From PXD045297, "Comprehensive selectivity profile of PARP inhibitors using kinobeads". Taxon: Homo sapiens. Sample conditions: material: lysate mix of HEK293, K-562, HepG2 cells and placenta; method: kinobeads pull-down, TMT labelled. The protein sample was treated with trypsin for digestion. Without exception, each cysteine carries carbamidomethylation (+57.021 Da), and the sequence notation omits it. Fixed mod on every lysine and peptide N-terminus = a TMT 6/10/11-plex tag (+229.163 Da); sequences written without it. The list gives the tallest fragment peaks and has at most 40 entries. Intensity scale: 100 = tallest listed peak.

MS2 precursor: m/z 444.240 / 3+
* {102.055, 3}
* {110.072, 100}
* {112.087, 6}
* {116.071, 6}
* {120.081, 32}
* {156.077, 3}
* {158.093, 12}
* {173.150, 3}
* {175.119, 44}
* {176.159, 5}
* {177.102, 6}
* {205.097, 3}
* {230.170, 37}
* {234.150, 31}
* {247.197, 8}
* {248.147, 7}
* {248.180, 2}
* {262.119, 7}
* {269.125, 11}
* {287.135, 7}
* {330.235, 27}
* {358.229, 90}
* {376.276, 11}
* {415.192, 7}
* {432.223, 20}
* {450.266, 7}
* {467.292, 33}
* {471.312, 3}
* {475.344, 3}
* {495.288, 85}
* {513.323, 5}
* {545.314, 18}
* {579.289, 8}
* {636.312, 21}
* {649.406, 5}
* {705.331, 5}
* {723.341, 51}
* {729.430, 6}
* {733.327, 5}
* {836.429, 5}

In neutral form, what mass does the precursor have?
Applying (m/z − 1.00728) × 3 yields 1329.698 Da.

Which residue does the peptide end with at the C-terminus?
R, that is, arginine.

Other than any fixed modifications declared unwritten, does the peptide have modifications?
No modifications to list.

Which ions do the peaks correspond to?
- 102.055: imm E
- 110.072: imm H
- 112.087: imm R-NH3
- 120.081: imm F
- 158.093: y1-NH3
- 175.119: y1
- 177.102: int(GF-CO)
- 205.097: int(GF)
- 230.170: cleaved tag
- 248.147: b2++
- 262.119: int(GFG)
- 287.135: y2-NH3
- 330.235: a1
- 358.229: b1
- 415.192: y4-NH3
- 432.223: y4
- 467.292: a2
- 495.288: b2
- 579.289: y5
- 636.312: y6
- 705.331: y7-H2O
- 723.341: y7
- 836.429: y8

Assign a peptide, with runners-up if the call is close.
QHLSGFGAER [very high, 99%]